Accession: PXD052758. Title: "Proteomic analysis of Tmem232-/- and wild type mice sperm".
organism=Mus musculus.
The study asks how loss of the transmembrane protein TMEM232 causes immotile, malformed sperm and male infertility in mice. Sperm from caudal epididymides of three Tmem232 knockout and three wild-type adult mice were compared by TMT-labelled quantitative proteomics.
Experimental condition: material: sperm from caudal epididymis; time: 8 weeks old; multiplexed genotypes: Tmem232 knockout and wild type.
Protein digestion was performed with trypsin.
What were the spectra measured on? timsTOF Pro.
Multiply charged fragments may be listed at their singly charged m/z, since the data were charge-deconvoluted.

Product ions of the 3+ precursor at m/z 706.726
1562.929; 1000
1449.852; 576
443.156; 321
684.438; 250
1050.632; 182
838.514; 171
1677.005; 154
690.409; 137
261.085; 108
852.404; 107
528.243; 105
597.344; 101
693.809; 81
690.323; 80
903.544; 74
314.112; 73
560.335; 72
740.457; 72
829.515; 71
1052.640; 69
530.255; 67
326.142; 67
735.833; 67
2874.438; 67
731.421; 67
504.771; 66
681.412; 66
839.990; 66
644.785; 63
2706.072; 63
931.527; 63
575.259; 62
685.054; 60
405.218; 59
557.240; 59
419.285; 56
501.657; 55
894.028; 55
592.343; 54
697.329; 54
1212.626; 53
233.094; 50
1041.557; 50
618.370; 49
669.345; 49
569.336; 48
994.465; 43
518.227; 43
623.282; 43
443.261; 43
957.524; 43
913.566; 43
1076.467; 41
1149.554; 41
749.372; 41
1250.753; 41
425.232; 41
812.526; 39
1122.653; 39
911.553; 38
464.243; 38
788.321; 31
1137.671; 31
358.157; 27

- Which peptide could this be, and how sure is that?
  (pyro)-QAMEILAQLSHTKPILSVR [very high, 99%]

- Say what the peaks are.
  1562.929 y14; 1449.852 y13; 443.156 b4; 684.438 y6; 1050.632 y9; 838.514 y15^2; 314.112 b3; 560.335 y10-H2O^2; 829.515 y15-H2O^2; 326.142 SHT internal; 894.028 y16-H2O^2; 569.336 y10^2; 913.566 y8; 1250.753 y11; 812.526 y7; 1137.671 y10

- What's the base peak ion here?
  m/z 1562.929 = y14; the last 14 residues (LAQLSHTKPILSVR), charge 1+.

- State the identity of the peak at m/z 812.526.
  Ion y7 is the peak at m/z 812.526: the last 7 residues (KPILSVR), charge 1+.